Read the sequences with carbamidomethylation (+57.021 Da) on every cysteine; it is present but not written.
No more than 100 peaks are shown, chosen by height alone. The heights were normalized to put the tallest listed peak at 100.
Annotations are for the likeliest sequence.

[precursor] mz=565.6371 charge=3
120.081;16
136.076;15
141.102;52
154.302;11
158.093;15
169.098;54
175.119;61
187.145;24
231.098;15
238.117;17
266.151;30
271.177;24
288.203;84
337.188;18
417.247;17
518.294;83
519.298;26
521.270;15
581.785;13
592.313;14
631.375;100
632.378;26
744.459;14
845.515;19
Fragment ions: y1 at 175.119, y2 at 288.203, y3 at 417.247, y4 at 518.294, y5 at 631.375, y6 at 744.459, y7 at 845.515, b2 at 169.098, b3 at 266.151, b4 at 337.188, b6 at 521.270, b7 at 592.313, y1-NH3 at 158.093, y2-NH3 at 271.177, a2 at 141.102, int(ET) at 231.098, y4 M+1 at 519.298, y5 M+1 at 632.378
Candidate peptides:
- APPAPSAEETLLTEIR, probability 0.99
Calculated mass: 1693.8887 Da
Mass error: +0.5 ppm
Explained intensity: 87%
Bond coverage: 12 of 15
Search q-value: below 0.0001
From protein: Large-conductance mechanosensitive channel (mscL, B4F1L3)
Location: 112-127
Measured neutral mass: 1693.889 Da

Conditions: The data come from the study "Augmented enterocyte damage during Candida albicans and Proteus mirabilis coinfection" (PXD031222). The study's record names Candida albicans and Proteus mirabilis HI4320. Experimental condition: strain: HI4320; medium: KBM cell culture medium; treatment: none (unconditioned medium); time: 5 h. Protein cleavage by trypsin. Acquisition was done on Q Exactive HF.